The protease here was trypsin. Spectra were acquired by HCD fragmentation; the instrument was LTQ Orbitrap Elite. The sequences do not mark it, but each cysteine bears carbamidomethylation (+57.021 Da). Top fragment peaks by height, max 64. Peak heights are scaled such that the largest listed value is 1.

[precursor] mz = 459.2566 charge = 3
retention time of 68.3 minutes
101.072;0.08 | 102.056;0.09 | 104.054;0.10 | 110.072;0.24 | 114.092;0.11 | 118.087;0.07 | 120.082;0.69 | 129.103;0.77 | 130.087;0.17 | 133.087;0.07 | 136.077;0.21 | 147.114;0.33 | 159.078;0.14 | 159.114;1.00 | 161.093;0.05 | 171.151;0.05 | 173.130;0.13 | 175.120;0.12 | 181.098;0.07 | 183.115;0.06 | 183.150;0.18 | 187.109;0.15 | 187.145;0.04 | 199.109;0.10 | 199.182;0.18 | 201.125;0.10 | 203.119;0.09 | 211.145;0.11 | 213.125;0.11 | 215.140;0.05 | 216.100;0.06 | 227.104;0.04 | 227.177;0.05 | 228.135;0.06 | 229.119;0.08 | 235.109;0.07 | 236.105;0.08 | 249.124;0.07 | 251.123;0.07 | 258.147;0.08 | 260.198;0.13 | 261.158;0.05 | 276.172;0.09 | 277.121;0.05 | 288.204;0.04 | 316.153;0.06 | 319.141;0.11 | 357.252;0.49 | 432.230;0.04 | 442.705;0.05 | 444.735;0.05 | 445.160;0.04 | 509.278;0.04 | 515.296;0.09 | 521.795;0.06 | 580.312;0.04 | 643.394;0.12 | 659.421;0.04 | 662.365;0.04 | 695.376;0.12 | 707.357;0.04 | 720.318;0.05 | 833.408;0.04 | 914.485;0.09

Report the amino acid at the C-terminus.
Lysine, i.e. K.

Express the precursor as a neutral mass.
Neutral mass: 1374.748 Da; formula: (m/z − 1.00728) × 3.

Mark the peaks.
y1 +K 147.114, y2 +L 260.198, y3 +P 357.252, y8 914.485, y9 2+ +K 521.795, b2 +SV 187.109, y1-H2O 129.103, y1-NH3 130.087, a2 159.114, int(EDEA) 445.160, imm(E) 102.056, imm(F) 120.082

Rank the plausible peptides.
SVFKEDEAIPLK
Confidence in the match: 0.99

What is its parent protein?
Endonuclease (CAALFM_C500280CA, Q5A4X9), residues 112 to 123.

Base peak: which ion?
Peak at m/z 159.114, assigned a2: the first 2 residues (SV), charge 1+, minus CO.

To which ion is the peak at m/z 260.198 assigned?
m/z 260.198 is identified as y2, representing the last 2 residues (LK), charge 1+.